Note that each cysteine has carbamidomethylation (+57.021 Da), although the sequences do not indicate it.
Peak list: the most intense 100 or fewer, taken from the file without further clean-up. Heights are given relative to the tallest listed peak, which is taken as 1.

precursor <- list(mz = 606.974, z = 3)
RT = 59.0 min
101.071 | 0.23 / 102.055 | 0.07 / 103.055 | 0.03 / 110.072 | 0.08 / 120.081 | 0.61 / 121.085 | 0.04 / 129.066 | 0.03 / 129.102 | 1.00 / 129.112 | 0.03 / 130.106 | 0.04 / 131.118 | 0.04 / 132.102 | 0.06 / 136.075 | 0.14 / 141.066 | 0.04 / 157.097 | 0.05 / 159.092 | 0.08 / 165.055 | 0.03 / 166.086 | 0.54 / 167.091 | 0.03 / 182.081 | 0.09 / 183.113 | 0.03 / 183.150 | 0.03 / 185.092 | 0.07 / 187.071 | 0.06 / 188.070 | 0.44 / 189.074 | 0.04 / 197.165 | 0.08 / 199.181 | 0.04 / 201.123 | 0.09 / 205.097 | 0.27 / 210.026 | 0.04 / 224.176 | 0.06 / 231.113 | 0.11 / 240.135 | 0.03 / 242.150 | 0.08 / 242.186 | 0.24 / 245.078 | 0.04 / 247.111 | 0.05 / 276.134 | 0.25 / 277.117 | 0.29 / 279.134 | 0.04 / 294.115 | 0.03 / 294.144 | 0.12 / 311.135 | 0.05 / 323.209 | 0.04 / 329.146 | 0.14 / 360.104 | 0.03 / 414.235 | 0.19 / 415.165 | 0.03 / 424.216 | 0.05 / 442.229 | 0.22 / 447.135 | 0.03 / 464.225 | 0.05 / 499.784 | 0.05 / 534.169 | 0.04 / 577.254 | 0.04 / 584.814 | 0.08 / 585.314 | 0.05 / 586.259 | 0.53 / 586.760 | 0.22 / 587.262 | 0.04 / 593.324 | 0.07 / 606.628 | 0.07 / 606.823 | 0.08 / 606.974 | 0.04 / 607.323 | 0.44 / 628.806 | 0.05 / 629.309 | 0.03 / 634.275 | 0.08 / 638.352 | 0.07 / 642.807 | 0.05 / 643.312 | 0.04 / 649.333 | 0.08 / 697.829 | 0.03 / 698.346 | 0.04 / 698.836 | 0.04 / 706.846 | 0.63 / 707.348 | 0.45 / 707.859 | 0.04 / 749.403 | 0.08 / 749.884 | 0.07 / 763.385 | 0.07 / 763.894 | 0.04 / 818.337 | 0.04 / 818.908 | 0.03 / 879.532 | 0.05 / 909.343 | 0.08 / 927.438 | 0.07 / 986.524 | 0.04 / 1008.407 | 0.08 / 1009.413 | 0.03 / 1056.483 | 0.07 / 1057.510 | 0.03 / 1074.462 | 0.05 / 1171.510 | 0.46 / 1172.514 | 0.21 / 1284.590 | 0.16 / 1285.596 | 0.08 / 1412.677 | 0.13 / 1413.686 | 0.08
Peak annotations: 166.086 (y1 +F), 294.144 (y2 +Q), 242.186 (b2 +KL), 879.532 (b8), 584.814 (b11^2+ +SSD), 649.333 (b12^2+ +E), 1412.677 (b13 +D), 706.846 (b13^2+), 763.385 (b14^2+ +I), 276.134 (y2-H2O), 277.117 (y2-NH3), 634.275 (y5-NH3), 224.176 (b2-H2O), 818.908 (b15-NH3^2+), 606.974 (parent^3+), 323.209 (internal PPK), 360.104 (internal DED), 442.229 (internal PKSE), 447.135 (internal SDED), 638.352 (internal PPKSEV), 101.071 (imm. Q), 102.055 (imm. E), 120.081 (imm. F), 121.085 (imm. F M+1), 167.091 (y1 M+1), 585.314 (b11^2+ M+1), 707.348 (b13^2+ M+1), 763.894 (b14^2+ M+1), 1413.686 (b13 M+1)
Peptide call: KLPPKSEVSSDEDIQF
Certainty: high, 90%
Modified residues: none; Formula: C80H127N19O29; Monoisotopic mass: 1817.9047 Da; From protein: Trifunctional enzyme subunit alpha, mitochondrial (HADHA, P40939); Position in protein: 660-675; Organism: Homo sapiens; Residues whose order the peaks leave open: K1-L2, P3-V8, S9-D11

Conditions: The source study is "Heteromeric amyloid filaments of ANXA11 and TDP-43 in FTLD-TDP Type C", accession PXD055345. The sample under study is from Homo sapiens. Recorded for this sample: material: prefrontal cortex, sarkosyl-insoluble filament extract; clinical group: FTLD-TDP type C; extract: sarkosyl-insoluble, chymotrypsin digest; fraction: 2. Peptides were generated by digestion with chymotrypsin. The measurements used Q Exactive Plus as the mass spectrometer and HCD for fragmentation.